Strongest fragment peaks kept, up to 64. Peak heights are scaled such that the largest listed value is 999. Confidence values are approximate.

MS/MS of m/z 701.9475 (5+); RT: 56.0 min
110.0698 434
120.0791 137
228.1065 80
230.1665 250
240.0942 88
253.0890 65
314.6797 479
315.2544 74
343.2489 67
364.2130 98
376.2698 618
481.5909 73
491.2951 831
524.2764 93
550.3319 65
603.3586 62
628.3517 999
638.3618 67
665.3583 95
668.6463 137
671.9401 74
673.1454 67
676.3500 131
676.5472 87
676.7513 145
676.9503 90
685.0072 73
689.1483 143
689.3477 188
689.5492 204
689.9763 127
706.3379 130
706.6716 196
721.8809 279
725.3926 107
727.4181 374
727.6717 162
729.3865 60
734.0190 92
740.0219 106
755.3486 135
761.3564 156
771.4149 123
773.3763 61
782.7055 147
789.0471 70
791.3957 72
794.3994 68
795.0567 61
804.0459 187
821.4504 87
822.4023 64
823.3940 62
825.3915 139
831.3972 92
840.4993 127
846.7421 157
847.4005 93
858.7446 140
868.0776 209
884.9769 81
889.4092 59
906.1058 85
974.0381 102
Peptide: [TMT6plex]-ISSM[Oxidation]EGERLREEM[Oxidation]EEITQQQLVHDK[TMT6plex], fairly high, 90%
Elemental formula: C140[13C]8H247N39[15N]2O52S2
Theoretical neutral mass: 3504.7594 Da
Precursor error: -16.6 ppm
Backbone bonds with an ion: 10 of 24
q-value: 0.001
From protein: Serine/threonine-protein kinase mTOR (Mtor, Q9JLN9)
Neutral mass: 3504.701 Da
Explained peaks: 376.2698 -> y1; 491.2951 -> y2; 628.3517 -> y3; 314.6797 -> y3++; 727.4181 -> y4; 364.2130 -> y4++; 840.4993 -> y5; 343.2489 -> b1; 689.9763 -> b15+++; 727.6717 -> b16+++; 761.3564 -> b17+++; 804.0459 -> b18+++; 889.4092 -> b20+++; 729.3865 -> b5-CH4SO; 823.3940 -> b12-NH3++; 315.2544 -> a1; 689.1483 -> parent-CH4SO^5; 253.0890 -> HD internal; 110.0698 -> immonium H; 230.1665 -> whole tag; 689.3477 -> parent-CH4SO^5 isotope; 689.5492 -> parent-CH4SO^5 2nd isotope

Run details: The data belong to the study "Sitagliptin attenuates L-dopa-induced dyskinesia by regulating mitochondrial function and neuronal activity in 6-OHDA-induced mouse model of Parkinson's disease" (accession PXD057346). The sample was sourced from Mus musculus. Sample conditions: run type: fraction series; material: striatum; mixed conditions: vehicle + L-dopa and sitagliptin + L-dopa; fraction: fraction 03. The protease used was trypsin. How were the spectra acquired? On Orbitrap Exploris 240, using HCD.